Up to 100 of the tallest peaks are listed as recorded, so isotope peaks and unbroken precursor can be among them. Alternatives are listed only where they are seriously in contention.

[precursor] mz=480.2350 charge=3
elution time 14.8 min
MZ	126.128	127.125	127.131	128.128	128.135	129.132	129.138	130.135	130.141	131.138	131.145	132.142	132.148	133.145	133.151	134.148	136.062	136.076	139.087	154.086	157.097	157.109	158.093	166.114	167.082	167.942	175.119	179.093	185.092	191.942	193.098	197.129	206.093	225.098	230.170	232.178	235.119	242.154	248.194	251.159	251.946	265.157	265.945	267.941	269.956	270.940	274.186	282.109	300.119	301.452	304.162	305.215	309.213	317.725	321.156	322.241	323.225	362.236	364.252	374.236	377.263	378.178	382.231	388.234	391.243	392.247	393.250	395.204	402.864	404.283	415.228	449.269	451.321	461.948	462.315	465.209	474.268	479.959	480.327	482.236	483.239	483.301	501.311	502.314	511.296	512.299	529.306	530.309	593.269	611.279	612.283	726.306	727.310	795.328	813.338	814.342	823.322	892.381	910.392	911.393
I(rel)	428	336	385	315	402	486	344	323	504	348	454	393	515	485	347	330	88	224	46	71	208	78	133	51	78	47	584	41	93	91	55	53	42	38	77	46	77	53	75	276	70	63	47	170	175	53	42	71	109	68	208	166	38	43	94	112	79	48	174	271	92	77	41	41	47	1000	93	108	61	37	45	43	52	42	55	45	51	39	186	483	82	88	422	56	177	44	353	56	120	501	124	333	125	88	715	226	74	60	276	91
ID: (tmtpro)-SHPSDESGYR
Match probability: 99%
Calculated monoisotopic mass: 1437.6809 Da; Precursor error: +1.6 ppm; Precursor neutral mass: 1437.683 Da; Residues the ladder does not order: G8-Y9
Fragment assignments: 126.128 [reporter], 127.125 [reporter], 127.131 [reporter], 128.128 [reporter], 128.135 [reporter], 129.132 [reporter], 129.138 [reporter], 130.135 [reporter], 130.141 [reporter], 131.138 [reporter], 131.145 [reporter], 132.142 [reporter], 132.148 [reporter], 133.145 [reporter], 133.151 [reporter], 134.148 [reporter], 136.076 [Imm-Y], 157.097 [PS-CO internal], 157.109 [y1-H2O], 158.093 [y1-NH3], 167.082 [PS-H2O internal], 175.119 [y1], 185.092 [PS internal], 235.119 [HP internal], 265.157 [b2^2], 282.109 [PSD-H2O internal], 300.119 [PSD internal], 305.215 [whole tag], 321.156 [y2-NH3], 364.252 [a1], 378.178 [y3-NH3], 392.247 [b1], 393.250 [b1 13C], 395.204 [y3], 465.209 [y4-NH3], 482.236 [y4], 483.239 [y4 13C], 501.311 [a2], 502.314 [a2 13C], 511.296 [b2-H2O], 512.299 [b2-H2O 13C], 529.306 [b2], 530.309 [b2 13C], 593.269 [y5-H2O], 611.279 [y5], 612.283 [y5 13C], 726.306 [y6], 727.310 [y6 13C], 795.328 [y7-H2O], 813.338 [y7], 814.342 [y7 13C], 892.381 [y8-H2O], 910.392 [y8], 911.393 [y8 13C]

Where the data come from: This sample is of Mus musculus origin. The sample: run type: fraction series; material: leukemia cells from xenograft; health: CRLF2-rearranged Ph-like B-cell acute lymphoblastic leukemia; treatment: ruxolitinib in vivo; extract: TiO2 phosphopeptide enrichment; mixed channels: ruxolitinib 0, 3, 7, 28, 56 days in two xenograft models; fraction: 13. Enzymatic digestion was performed using trypsin. Fragmentation by HCD; spectra measured on Q Exactive HF.